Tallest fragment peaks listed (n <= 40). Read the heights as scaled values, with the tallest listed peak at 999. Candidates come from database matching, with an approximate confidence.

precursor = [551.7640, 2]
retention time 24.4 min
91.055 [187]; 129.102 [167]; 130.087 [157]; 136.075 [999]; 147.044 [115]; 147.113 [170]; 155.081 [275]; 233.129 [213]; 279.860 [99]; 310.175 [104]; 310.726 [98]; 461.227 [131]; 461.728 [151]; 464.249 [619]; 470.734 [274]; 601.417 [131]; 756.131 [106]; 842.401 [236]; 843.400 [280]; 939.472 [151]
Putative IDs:
#1 YPGTGYPGYK (almost certain)
Precursor mass error: +0.3 ppm
Share of listed intensity explained: 69%
Bond coverage: 4 of 9
Species: Diaphorina citri
Observed mass: 1101.513 Da
Peaks accounted for:
147.113	y1
310.175	y2
464.249	y4
842.401	y8
129.102	y1-H2O
130.087	y1-NH3
461.227	y9-H2O 2+
233.129	a2
155.081	internal-PG
136.075	imm. Y
461.728	y9-H2O 2+ iso1

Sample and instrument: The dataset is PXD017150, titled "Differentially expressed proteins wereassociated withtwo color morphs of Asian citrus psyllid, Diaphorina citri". The sample originates from Diaphorina citri. The protein sample was treated with trypsin for digestion. Source instrument: Q Exactive.